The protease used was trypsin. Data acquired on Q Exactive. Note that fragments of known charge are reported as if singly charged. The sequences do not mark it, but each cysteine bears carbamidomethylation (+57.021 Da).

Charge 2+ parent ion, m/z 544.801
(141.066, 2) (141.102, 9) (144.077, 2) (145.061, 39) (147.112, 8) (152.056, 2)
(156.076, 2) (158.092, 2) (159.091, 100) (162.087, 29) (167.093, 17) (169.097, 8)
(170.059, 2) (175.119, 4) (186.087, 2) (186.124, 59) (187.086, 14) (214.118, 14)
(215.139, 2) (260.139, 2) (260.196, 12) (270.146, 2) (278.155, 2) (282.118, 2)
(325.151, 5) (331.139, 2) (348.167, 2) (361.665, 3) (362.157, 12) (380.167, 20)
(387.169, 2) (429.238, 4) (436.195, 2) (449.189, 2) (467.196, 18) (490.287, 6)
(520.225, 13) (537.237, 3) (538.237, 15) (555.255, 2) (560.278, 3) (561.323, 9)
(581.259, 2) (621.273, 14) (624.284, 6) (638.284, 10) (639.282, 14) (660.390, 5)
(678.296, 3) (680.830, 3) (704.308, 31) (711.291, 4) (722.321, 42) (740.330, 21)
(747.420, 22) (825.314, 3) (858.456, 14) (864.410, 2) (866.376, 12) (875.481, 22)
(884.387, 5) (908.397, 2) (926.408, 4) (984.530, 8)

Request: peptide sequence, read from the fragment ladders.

Precursor at m/z 544.801 and 2+, hence neutral mass 1087.587 Da.

Series: y; read from: C-terminus; start: water plus a proton (19.018):
y1 147.112: +128.094 = K
y2 260.196: +113.084 = L/I
y4 490.287: +230.091 = maybe E + T, or M + V; order not shown
y5 561.323: +71.036 = A
y6 660.390: +99.067 = V
y7 747.420: +87.030 = S
y8 875.481: +128.061 = Q
From the final y ion to the full peptide (MH+): 213.11 = maybe G + R, or N + V; order not shown

So far the sequence reads [213.11]QSVA[230.091]LK, with masses in place of the unread parts. L stands for leucine or isoleucine, which have the same mass.

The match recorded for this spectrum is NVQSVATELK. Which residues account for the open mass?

NV accounts for the 213.11 gap (calc. 213.111).
TE accounts for the 230.091 gap (calc. 230.090).
Peptide mass: 1087.587 Da (calculated).

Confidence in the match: 0.99
Peaks accounted for:
y1 +K	147.112
y2 +L	260.196
y4 +TE	490.287
y5 +A	561.323
y6 +V	660.390
y7 +S	747.420
y8 +Q	875.481
b2 +NV	214.118
y8-NH3	858.456
y8-H2O++	429.238
b3-NH3	325.151
a2	186.124